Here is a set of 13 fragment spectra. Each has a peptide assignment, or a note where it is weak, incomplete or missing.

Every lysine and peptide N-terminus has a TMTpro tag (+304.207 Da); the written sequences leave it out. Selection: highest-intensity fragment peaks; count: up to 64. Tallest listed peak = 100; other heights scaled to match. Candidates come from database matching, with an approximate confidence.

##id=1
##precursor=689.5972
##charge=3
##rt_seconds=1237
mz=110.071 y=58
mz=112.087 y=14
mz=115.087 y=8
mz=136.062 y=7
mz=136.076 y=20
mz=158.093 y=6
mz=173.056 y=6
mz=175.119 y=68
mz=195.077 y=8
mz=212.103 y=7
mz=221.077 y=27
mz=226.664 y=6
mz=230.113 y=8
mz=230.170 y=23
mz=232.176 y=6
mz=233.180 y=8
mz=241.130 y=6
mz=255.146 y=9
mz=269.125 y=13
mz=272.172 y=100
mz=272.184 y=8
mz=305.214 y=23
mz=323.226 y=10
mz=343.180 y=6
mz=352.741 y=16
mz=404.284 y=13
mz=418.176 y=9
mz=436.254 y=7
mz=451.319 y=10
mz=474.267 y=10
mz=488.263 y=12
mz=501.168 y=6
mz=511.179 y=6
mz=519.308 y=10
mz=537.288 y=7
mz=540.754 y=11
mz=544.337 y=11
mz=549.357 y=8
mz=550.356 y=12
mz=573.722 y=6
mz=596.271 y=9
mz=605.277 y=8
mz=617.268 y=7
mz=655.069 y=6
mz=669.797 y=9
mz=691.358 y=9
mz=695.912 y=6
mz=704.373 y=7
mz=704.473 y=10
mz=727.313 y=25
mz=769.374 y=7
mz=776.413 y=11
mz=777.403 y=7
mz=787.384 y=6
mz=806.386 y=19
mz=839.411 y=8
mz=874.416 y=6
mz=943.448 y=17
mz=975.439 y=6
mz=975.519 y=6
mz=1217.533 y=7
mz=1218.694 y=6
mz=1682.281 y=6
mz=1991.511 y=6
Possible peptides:
#1 VN[+0.9840]GDDHHEEDMDM[+15.9949]SD, probability 55%
#2 VN[+0.9840]GDDHHEEDM[+15.9949]DMSD, probability 45%
Positional isomers that this scan does not fully resolve.
Marked peaks for the first candidate: [(110.071, "imm. H"), (221.077, "y2"), (305.214, "tag ion"), (404.284, "b1"), (511.179, "internal HEED"), (519.308, "b2"), (540.754, "b7(2+)"), (596.271, "b8-H2O(2+)"), (605.277, "b8(2+)"), (669.797, "b9(2+)"), (691.358, "b4"), (727.313, "b10(2+)"), (806.386, "b5"), (943.448, "b6")]

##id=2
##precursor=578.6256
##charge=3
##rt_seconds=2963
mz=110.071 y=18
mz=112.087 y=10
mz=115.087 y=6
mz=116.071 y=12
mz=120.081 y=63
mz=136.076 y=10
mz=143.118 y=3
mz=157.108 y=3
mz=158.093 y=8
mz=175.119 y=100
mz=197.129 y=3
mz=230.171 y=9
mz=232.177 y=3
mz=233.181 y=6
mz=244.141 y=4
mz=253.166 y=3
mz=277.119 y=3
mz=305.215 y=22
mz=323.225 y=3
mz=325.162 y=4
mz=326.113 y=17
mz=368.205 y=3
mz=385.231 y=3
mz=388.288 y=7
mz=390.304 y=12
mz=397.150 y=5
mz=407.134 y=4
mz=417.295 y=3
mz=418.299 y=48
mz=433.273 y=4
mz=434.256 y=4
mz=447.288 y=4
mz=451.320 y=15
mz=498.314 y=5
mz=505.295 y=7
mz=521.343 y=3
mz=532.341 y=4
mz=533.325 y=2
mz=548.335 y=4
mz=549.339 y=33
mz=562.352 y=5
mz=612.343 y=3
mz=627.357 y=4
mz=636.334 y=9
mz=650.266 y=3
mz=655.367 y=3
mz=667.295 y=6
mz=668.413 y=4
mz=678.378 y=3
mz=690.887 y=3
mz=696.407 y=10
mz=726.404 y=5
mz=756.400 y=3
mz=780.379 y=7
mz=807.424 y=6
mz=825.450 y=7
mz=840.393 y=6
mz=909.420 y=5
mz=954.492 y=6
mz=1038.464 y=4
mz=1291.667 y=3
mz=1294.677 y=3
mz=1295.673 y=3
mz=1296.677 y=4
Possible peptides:
#1 LMFEELRNAC[+47.9847]R, probability 90%
Marked peaks: [(112.087, "imm. R-NH3"), (120.081, "imm. F"), (157.108, "y1-H2O"), (158.093, "y1-NH3"), (175.119, "y1"), (277.119, "internal FE"), (305.215, "tag ion"), (326.113, "y2"), (390.304, "a1"), (397.150, "y3"), (418.299, "b1"), (521.343, "a2"), (549.339, "b2"), (612.343, "b7(2+)"), (650.266, "y5-NH3"), (667.295, "y5"), (668.413, "a3"), (696.407, "b3"), (780.379, "y6"), (825.450, "b4"), (909.420, "y7"), (954.492, "b5"), (1038.464, "y8")]

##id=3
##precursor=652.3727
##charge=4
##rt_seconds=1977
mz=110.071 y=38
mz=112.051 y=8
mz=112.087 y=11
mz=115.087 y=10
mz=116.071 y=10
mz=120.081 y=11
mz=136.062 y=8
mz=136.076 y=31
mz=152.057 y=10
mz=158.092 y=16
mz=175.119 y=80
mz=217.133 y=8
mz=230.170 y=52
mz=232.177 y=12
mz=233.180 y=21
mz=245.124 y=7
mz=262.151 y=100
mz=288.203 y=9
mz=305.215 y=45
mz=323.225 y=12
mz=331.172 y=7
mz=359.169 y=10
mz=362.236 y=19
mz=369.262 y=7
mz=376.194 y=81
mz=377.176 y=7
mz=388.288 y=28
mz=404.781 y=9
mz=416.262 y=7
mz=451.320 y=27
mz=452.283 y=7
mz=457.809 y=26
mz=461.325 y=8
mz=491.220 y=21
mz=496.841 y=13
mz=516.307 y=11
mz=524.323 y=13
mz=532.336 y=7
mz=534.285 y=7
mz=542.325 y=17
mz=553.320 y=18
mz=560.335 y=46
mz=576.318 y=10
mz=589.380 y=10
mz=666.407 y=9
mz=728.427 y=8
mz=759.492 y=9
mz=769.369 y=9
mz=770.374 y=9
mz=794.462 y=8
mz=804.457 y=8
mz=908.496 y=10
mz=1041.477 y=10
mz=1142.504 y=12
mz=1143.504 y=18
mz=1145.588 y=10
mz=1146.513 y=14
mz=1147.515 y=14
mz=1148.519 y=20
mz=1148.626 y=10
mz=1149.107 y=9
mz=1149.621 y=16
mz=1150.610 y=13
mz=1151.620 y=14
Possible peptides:
#1 KALAAGGYDVEKN[+0.9840]NSR, probability 70%
#2 KALAAGGYDVEKNN[+0.9840]SR, probability 25%
Positional isomers that this scan does not fully resolve.
Marked peaks for the first candidate: [(112.087, "imm. R-NH3"), (136.076, "imm. Y"), (158.092, "y1-NH3"), (175.119, "y1"), (245.124, "y2-NH3"), (262.151, "y2"), (305.215, "tag ion"), (359.169, "y3-NH3"), (369.262, "b1(2+)"), (376.194, "y3"), (404.781, "b2(2+)"), (461.325, "b3(2+)"), (491.220, "y4"), (496.841, "b4(2+)"), (576.318, "y7(2+)"), (589.380, "b7(2+)"), (728.427, "b9(2+)")]

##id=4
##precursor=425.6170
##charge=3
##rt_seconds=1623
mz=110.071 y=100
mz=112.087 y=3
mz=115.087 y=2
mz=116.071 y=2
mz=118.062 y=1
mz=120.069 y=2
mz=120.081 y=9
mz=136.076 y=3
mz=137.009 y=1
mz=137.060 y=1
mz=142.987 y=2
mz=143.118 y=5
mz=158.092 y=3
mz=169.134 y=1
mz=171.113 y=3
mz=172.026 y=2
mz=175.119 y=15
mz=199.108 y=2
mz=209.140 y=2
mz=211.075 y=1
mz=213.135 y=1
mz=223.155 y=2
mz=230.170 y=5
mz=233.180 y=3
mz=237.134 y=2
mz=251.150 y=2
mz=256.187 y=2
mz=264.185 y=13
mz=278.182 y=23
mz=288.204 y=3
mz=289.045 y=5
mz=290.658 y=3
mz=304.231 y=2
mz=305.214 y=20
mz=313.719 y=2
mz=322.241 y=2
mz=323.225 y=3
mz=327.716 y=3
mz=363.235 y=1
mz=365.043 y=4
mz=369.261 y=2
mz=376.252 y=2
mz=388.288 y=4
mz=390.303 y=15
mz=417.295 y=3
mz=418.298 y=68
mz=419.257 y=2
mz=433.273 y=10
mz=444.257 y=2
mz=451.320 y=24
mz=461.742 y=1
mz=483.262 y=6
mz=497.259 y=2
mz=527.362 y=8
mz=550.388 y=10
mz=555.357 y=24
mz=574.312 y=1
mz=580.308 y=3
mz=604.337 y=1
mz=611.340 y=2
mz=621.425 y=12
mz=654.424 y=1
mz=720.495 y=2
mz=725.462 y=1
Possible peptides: no confident match

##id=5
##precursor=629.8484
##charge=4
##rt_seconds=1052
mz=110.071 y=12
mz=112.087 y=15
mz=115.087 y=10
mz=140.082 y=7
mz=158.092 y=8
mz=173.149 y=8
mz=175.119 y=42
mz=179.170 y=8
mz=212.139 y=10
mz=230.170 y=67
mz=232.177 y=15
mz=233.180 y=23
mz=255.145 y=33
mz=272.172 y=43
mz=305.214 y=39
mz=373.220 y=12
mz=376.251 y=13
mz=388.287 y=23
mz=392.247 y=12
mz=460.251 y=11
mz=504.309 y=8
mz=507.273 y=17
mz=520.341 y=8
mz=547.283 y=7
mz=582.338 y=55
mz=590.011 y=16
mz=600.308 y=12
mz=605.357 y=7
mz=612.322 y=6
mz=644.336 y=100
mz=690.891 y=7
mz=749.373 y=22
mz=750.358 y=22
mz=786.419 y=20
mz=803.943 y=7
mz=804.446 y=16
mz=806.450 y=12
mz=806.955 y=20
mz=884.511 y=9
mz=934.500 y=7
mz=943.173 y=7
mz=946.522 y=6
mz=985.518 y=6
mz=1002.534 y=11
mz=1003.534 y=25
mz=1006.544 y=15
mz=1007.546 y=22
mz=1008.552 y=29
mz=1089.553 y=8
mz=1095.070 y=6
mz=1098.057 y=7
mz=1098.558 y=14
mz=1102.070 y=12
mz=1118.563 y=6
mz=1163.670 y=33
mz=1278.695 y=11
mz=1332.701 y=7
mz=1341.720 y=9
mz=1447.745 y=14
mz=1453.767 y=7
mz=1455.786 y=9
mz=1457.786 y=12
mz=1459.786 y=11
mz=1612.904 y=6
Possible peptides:
#1 SN[+0.9840]QNGKDSKPSSTPR, probability 75%
#2 SNQN[+0.9840]GKDSKPSSTPR, probability 20%
Positional isomers that this scan does not fully resolve.
Marked peaks for the first candidate: [(112.087, "imm. R-NH3"), (158.092, "y1-NH3"), (175.119, "y1"), (255.145, "y2-NH3"), (272.172, "y2"), (305.214, "tag ion"), (373.220, "y3"), (392.247, "b1"), (460.251, "y4"), (507.273, "b2"), (547.283, "y5"), (582.338, "y8(2+)"), (590.011, "y11(3+)"), (605.357, "internal GKD"), (644.336, "y6"), (749.373, "b4"), (884.511, "y11(2+)"), (1163.670, "y8"), (1278.695, "y9")]

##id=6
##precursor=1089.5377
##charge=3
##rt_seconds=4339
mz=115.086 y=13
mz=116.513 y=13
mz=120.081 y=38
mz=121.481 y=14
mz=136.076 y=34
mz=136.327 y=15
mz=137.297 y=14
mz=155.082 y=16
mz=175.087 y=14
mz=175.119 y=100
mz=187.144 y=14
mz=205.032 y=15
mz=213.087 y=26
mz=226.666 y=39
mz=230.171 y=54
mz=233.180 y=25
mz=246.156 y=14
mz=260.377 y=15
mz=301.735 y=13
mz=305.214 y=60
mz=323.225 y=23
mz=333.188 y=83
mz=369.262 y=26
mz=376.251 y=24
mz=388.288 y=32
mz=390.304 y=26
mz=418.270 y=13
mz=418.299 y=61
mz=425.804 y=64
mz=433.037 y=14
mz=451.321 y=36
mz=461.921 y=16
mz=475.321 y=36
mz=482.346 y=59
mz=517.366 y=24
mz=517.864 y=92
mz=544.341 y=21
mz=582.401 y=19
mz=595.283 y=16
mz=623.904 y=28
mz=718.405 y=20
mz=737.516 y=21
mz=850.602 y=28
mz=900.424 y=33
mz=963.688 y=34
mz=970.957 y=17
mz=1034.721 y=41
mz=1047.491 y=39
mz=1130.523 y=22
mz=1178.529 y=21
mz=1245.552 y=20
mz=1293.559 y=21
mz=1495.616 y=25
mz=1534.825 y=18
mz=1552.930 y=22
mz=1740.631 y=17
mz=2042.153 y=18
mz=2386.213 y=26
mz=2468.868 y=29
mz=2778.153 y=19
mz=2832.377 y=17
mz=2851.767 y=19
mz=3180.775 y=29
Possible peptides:
#1 KLLAPDM[+15.9949]FTESDDMFAAYFDSAR with an M+1 precursor, probability 99%
Marked peaks: [(120.081, "imm. F"), (136.076, "imm. Y"), (175.119, "y1"), (213.087, "internal PD"), (246.156, "y2"), (305.214, "tag ion"), (333.188, "y3"), (369.262, "b1(2+)"), (425.804, "b2(2+)"), (482.346, "b3(2+)"), (517.864, "b4(2+)"), (595.283, "y5"), (623.904, "b6(2+)"), (737.516, "b1"), (850.602, "b2"), (900.424, "y8"), (963.688, "b3"), (1034.721, "b4"), (1047.491, "y9"), (1178.529, "y10"), (1293.559, "y11"), (1495.616, "y13")]

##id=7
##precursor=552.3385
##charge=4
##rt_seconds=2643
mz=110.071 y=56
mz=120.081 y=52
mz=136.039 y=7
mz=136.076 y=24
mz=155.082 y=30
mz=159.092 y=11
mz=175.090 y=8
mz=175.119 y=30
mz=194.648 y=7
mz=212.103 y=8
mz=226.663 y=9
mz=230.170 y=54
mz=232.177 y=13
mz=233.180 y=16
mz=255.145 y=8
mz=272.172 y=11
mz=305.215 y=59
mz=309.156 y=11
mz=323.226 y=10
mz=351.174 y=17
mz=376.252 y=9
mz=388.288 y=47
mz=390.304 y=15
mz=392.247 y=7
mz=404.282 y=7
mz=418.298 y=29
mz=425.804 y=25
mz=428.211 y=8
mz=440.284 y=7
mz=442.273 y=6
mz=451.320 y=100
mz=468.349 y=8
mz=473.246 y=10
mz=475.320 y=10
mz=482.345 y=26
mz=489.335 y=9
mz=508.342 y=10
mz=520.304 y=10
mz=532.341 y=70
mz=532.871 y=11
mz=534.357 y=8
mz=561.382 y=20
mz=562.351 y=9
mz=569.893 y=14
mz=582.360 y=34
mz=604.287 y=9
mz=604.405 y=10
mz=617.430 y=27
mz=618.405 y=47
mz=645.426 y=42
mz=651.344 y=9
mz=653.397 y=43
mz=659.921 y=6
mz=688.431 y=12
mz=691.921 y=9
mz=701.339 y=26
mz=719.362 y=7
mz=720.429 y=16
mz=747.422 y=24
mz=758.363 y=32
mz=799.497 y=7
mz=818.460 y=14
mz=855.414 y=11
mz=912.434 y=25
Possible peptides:
#1 LKITGNM[+15.9949]GLAMK with an M+1 precursor, probability 99%
Marked peaks: [(305.215, "tag ion"), (390.304, "a1"), (418.298, "b1"), (425.804, "b2(2+)"), (451.320, "y1"), (482.345, "b3(2+)"), (532.871, "b4(2+)"), (561.382, "b5(2+)"), (582.360, "y2"), (618.405, "b6(2+)"), (653.397, "y3"), (691.921, "b7(2+)"), (720.429, "b8(2+)")]

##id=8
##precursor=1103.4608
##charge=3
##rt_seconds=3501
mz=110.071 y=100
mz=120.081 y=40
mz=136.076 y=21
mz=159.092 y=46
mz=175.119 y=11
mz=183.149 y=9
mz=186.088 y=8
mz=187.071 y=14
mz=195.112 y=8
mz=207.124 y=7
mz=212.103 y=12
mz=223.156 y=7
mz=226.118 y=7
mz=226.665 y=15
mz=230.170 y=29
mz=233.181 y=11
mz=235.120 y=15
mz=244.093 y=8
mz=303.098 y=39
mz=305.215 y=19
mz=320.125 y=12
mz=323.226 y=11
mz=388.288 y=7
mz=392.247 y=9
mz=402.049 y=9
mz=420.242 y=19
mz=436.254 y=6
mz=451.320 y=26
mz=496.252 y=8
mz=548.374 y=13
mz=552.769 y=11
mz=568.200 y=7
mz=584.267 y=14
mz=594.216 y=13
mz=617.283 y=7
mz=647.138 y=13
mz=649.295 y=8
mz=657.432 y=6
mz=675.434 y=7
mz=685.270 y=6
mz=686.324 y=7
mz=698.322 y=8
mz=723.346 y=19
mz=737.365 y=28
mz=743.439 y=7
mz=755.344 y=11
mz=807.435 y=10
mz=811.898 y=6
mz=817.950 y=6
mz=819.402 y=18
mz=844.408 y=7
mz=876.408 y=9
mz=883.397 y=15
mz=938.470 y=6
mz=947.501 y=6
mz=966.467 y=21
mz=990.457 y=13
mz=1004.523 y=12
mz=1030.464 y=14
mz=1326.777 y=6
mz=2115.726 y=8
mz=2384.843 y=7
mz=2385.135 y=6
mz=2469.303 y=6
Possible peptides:
#1 DMM[+15.9949]ANFHLNDLEAPHEDDAEGEGEWD with an M+1 precursor, probability 55%
#2 DM[+15.9949]MANFHLNDLEAPHEDDAEGEGEWD with an M+1 precursor, probability 35%
Positional isomers that this scan does not fully resolve.
Marked peaks for the first candidate: [(110.071, "imm. H"), (120.081, "imm. F"), (159.092, "imm. W"), (244.093, "internal GEG"), (305.215, "tag ion"), (320.125, "y2"), (392.247, "a1"), (420.242, "b1"), (584.267, "b7(2+)"), (594.216, "internal PHEDD"), (698.322, "b3"), (755.344, "b10(2+)"), (819.402, "b5-CH4SO"), (876.408, "b12(2+)"), (883.397, "b5"), (966.467, "b6-CH4SO"), (1030.464, "b6")]

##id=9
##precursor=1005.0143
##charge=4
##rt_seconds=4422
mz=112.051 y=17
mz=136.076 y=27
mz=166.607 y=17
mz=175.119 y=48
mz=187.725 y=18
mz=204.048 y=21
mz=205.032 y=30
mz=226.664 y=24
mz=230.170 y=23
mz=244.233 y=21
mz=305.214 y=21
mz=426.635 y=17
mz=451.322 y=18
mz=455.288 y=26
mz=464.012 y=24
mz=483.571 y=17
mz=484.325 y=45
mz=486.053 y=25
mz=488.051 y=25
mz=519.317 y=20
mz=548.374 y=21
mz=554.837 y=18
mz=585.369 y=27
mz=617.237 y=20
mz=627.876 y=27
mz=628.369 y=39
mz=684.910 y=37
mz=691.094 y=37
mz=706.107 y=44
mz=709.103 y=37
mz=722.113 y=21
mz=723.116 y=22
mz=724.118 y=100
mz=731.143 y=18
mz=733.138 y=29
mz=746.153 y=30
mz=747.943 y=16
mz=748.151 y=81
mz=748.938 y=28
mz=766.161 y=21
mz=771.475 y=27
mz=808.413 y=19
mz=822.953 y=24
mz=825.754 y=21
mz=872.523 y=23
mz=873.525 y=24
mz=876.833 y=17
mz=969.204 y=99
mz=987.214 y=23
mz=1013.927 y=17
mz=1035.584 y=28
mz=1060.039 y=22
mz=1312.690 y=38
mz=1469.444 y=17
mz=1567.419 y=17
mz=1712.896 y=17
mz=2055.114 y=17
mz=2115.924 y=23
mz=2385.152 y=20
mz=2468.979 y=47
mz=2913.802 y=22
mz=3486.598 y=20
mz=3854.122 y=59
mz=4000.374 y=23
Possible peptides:
#1 GKN[+0.9840]QAFIEM[+15.9949]NTEEAANTMVNYYTSVTPVLR, probability 80%
#2 GKN[+0.9840]QAFIEMNTEEAANTM[+15.9949]VNYYTSVTPVLR, probability 5%
Positional isomers that this scan does not fully resolve.
Marked peaks for the first candidate: [(136.076, "imm. Y"), (175.119, "y1"), (305.214, "tag ion"), (455.288, "b3(2+)"), (484.325, "y4"), (519.317, "b4(2+)"), (554.837, "b5(2+)"), (585.369, "y5"), (628.369, "b6(2+)"), (684.910, "b7(2+)"), (771.475, "y7"), (822.953, "b9(2+)"), (872.523, "y8"), (873.525, "y8 isotope"), (1035.584, "y9"), (1312.690, "y11")]

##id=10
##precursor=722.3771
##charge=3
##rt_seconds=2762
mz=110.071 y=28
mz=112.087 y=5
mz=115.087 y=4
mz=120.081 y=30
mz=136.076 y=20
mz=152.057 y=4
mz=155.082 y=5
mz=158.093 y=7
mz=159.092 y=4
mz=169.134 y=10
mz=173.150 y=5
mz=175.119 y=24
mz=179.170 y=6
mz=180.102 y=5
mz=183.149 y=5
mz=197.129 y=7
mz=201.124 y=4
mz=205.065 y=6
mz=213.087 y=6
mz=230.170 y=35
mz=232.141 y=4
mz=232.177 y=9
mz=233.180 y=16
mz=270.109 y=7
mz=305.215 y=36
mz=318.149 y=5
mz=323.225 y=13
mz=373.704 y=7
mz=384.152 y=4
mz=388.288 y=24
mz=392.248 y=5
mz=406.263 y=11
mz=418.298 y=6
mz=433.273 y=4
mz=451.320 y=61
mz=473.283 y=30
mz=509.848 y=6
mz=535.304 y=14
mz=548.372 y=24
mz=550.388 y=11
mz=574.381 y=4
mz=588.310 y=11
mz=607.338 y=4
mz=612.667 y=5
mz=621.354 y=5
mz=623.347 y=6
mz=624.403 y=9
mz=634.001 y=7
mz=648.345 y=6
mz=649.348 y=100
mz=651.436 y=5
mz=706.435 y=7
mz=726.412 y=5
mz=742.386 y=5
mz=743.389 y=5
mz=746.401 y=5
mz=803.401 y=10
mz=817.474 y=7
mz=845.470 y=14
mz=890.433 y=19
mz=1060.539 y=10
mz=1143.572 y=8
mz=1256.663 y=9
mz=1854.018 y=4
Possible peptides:
#1 TENPVIM[+15.9949]GLSSQN[+0.9840]GQLR, probability 99%
Marked peaks: [(112.087, "imm. R-NH3"), (158.093, "y1-NH3"), (175.119, "y1"), (305.215, "tag ion"), (318.149, "internal IM[+15.9949]G"), (406.263, "b1"), (473.283, "y4"), (535.304, "b2"), (588.310, "y5"), (621.354, "a3"), (649.348, "b3"), (746.401, "b4"), (803.401, "y7"), (817.474, "a5"), (845.470, "b5"), (890.433, "y8"), (1060.539, "y10"), (1143.572, "y11-CH4SO"), (1256.663, "y12-CH4SO")]

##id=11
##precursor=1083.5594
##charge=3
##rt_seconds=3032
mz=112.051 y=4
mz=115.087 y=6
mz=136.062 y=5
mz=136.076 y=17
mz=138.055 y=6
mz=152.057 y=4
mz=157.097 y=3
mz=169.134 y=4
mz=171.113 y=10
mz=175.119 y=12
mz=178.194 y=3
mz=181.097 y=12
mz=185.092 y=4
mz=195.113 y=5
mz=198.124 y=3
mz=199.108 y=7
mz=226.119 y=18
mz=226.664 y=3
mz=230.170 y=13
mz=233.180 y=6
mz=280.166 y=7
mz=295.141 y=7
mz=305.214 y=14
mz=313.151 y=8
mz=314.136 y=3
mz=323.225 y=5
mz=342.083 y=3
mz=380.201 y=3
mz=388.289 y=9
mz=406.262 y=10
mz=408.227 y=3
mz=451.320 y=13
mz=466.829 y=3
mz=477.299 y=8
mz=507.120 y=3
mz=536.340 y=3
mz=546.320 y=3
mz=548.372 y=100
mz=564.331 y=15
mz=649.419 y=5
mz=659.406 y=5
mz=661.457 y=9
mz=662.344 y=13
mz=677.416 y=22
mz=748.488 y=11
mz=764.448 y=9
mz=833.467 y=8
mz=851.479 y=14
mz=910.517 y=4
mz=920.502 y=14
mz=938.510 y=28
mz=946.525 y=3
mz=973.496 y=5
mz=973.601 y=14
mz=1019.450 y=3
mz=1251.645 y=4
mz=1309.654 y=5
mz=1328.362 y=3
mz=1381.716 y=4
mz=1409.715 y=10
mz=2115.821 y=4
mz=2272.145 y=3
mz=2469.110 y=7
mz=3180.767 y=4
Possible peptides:
#1 TASISSSPSEGTPTVGSYGCTPQSLPK with an M+1 precursor, probability 99%
Marked peaks: [(136.076, "imm. Y"), (157.097, "internal VG"), (171.113, "internal TP-CO"), (181.097, "internal TP-H2O"), (185.092, "internal SP"), (198.124, "internal PQ-CO"), (199.108, "internal TP"), (226.119, "internal PQ"), (295.141, "internal PQS-H2O"), (305.214, "tag ion"), (313.151, "internal PQS"), (314.136, "internal PSE"), (406.262, "b1"), (451.320, "y1"), (477.299, "b2"), (536.340, "a3"), (546.320, "b3-H2O"), (548.372, "y2"), (564.331, "b3"), (649.419, "a4"), (659.406, "b4-H2O"), (661.457, "y3"), (677.416, "b4"), (748.488, "y4"), (764.448, "b5"), (833.467, "b6-H2O"), (851.479, "b6"), (910.517, "a7"), (920.502, "b7-H2O"), (938.510, "b7"), (973.601, "y6"), (1251.645, "b10"), (1381.716, "a12"), (1409.715, "b12")]

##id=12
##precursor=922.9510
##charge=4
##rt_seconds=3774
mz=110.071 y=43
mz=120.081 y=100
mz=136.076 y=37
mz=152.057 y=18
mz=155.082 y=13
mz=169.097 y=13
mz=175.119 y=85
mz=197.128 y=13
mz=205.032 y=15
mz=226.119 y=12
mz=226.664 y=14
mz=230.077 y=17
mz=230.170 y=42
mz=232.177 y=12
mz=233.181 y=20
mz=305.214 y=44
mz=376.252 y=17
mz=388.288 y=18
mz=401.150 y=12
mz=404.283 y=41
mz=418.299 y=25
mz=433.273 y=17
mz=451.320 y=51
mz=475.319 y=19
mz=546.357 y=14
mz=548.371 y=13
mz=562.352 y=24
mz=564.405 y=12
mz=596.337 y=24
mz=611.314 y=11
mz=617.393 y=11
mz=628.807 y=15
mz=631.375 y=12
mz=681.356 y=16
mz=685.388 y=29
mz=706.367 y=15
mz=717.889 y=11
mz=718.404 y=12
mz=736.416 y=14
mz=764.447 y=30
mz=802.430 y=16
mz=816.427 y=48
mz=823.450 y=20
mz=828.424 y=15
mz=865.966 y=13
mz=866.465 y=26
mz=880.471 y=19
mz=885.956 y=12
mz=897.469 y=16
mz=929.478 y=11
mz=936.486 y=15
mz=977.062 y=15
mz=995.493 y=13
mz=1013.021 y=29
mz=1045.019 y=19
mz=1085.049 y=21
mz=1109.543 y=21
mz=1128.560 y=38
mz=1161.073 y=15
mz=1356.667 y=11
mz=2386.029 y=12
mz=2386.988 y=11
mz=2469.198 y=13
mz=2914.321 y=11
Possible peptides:
#1 VASSSSGN[+0.9840]NFLSGSPASPM[+15.9949]GDILQTPQFQMRR, probability 85%
Marked peaks: [(120.081, "imm. F"), (175.119, "y1"), (305.214, "tag ion"), (404.283, "b1"), (475.319, "b2"), (562.352, "b3"), (631.375, "b4-H2O"), (718.404, "b5-H2O"), (736.416, "b5"), (823.450, "b6"), (880.471, "b7"), (995.493, "b8"), (1013.021, "y18-CH4SO(2+)"), (1045.019, "y18(2+)"), (1109.543, "b9")]

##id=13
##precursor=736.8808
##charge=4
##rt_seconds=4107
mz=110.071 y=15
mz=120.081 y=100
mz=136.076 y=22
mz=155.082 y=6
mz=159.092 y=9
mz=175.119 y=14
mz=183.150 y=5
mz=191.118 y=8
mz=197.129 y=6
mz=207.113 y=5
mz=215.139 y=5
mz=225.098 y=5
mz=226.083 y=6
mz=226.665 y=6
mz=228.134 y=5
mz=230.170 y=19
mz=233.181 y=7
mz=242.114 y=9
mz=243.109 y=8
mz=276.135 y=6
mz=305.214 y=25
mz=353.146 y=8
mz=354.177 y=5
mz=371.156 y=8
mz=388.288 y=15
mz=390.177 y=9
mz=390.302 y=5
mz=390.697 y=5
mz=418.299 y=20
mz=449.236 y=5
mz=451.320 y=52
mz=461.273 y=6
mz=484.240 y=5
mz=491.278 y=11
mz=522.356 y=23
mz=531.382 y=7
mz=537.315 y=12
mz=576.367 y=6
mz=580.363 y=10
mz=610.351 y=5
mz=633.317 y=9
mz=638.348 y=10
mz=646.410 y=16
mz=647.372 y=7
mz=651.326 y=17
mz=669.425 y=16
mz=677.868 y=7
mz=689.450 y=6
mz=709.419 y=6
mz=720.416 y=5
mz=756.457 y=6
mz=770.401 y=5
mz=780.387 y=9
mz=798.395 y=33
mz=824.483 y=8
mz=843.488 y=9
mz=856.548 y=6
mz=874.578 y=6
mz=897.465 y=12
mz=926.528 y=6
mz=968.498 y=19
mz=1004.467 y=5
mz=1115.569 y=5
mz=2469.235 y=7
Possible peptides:
#1 DSGSFVAFQNIPGSELM[+15.9949]SSFAK with an M+1 precursor, probability 80%
#2 DSGSFVAFQN[+0.9840]IPGSELM[+15.9949]SSFAK, probability 5%
A deamidated peptide is hard to tell from a heavier isotope of the unmodified one.
Marked peaks for the first candidate: [(120.081, "imm. F"), (155.082, "internal PG"), (228.134, "internal NI"), (242.114, "internal PGS"), (243.109, "internal QN"), (276.135, "internal FQ"), (305.214, "tag ion"), (371.156, "internal PGSE"), (390.177, "internal FQN"), (451.320, "y1"), (484.240, "internal PGSEL"), (522.356, "y2"), (633.317, "b4-H2O"), (651.326, "b4"), (669.425, "y3"), (756.457, "y4"), (770.401, "a5"), (780.387, "b5-H2O"), (798.395, "b5"), (843.488, "y5"), (897.465, "b6"), (926.528, "y6-CH4SO"), (968.498, "b7"), (1115.569, "b8")]

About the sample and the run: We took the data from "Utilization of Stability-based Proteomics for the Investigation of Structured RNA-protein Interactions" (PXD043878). Species of origin: Homo sapiens. Recorded for this sample: strain: LNCaP; material: nuclear lysate. The proteins underwent trypsin digestion. Mass spectrometer Orbitrap Exploris 480, fragmentation HCD.